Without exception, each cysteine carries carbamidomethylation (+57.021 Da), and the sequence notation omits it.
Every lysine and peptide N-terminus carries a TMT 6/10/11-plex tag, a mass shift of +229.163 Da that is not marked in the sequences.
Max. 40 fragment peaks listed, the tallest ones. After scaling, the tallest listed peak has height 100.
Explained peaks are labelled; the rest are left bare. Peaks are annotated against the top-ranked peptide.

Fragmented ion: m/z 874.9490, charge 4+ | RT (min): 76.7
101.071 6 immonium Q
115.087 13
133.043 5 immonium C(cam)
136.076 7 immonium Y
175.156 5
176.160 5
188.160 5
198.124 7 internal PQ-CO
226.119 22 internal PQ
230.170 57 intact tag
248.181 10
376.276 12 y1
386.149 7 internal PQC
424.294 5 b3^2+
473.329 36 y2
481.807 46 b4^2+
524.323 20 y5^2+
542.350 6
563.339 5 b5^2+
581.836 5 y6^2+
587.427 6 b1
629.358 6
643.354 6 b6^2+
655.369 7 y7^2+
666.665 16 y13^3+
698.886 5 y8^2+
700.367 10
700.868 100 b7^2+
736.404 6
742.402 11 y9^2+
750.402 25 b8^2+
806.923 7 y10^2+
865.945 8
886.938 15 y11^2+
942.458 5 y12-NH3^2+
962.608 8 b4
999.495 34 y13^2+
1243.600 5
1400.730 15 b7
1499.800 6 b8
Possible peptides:
1) KLFDYCDVPQCESSFDCGKPK (confidence 99%)
Mods: only the fixed ones
Chemical formula: C143[13C]16H246N32[15N]4O45S3
Calculated monoisotopic mass: 3495.7648 Da
Error: +0.6 ppm
Matched intensity: 87%
Protein: Plasminogen (PLG, E1B726)
Taxon: Bos taurus
Neutral mass: 3495.767 Da
Stretches of unproven order: L2-F3, P9-Q10, C17-K19

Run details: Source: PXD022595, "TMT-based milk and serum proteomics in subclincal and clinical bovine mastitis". Organism of origin: Bos taurus. Sample conditions: material: serum. Protease: trypsin. These spectra were measured on Q Exactive.